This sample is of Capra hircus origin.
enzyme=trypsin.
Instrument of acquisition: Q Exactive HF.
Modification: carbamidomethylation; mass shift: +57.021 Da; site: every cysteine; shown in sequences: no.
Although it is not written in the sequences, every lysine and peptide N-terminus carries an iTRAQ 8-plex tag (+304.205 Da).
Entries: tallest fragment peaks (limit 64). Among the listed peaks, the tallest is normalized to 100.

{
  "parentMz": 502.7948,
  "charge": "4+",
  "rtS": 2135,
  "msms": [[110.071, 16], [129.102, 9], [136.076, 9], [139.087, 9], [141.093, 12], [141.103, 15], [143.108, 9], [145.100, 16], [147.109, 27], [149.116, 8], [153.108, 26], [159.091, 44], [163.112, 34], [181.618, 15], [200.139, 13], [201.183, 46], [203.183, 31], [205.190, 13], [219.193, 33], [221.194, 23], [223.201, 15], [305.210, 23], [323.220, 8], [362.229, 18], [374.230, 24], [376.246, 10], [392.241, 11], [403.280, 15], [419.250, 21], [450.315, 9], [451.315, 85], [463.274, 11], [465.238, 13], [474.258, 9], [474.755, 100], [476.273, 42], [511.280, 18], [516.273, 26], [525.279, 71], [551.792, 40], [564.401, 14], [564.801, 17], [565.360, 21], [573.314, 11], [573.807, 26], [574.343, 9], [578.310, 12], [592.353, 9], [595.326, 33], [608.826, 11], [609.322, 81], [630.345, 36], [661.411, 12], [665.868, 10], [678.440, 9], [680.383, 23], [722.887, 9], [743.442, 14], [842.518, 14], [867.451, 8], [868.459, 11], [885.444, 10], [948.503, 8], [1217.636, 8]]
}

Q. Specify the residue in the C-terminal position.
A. Residue: lysine (K).

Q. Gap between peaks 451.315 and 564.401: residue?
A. The separation is 113.086, consistent with leucine or isoleucine (L/I) at residue mass 113.084.

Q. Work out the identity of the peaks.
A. 451.32 [y1], 564.40 [y2], 678.44 [y3], 376.25 [b1], 463.27 [b2], 578.31 [b3], 948.50 [b6], 474.76 [b6^2], 525.28 [b7^2], 573.81 [b8^2], 1217.64 [b9], 609.32 [b9^2], 665.87 [b10^2], 722.89 [b11^2], 661.41 [y3-NH3], 516.27 [b7-H2O^2], 564.80 [b8-H2O^2], 305.21 [tag ion]

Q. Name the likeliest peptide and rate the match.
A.
1. ASDRVDTPALNLK | 99%

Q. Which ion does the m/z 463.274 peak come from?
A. Identity of m/z 463.274: b2 - the first 2 residues (AS), charge 1+.

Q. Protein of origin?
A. Collagen alpha-3(VI) chain (A0A8C2RV80), residues 951 to 963 (not unique: other genes encoding it, 8).